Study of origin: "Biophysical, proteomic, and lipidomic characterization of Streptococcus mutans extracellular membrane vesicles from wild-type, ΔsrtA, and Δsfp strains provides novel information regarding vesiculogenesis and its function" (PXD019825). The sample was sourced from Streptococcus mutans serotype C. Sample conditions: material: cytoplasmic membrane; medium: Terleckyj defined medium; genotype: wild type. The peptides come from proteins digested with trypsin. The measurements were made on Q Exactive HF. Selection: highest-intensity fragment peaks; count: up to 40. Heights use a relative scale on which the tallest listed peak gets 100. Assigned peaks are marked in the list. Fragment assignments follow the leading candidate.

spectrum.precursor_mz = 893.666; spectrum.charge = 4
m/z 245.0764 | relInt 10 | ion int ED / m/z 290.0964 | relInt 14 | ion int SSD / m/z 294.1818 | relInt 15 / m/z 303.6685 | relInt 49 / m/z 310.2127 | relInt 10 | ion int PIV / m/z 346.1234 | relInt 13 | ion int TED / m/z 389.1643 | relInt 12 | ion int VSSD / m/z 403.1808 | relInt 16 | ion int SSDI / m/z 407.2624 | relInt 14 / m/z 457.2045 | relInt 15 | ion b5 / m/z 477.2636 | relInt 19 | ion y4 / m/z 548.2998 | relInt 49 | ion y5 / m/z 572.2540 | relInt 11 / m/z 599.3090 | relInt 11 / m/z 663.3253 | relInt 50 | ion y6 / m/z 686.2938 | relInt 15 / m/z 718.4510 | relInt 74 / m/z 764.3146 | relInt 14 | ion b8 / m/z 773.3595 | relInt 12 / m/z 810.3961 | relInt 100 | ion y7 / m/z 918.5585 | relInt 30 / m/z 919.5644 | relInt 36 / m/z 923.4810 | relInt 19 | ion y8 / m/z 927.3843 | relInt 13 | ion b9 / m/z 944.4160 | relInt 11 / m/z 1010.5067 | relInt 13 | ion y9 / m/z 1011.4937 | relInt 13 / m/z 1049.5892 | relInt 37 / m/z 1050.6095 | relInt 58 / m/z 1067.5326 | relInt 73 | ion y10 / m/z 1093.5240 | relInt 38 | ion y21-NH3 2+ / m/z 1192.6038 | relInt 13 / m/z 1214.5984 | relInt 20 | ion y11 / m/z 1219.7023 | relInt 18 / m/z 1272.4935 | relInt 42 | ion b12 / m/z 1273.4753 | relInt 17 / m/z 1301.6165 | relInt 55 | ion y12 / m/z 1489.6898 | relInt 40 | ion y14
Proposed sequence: AAANESYGYTEDPIVSSDIVGMSFGSLFDATQTK
Confidence: highly likely
Elemental formula: C156H235N37O57S; Monoisotopic mass: 3570.6348 Da; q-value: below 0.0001; Organism: Streptococcus mutans
Apparently also in the isolation window: LDVDENPNTAQNFGIMSIPTLLFK (3+), giving y2 294.1818, y3 407.2624, b5 572.2540, b6 686.2938, y8 918.5585, y11 1219.7023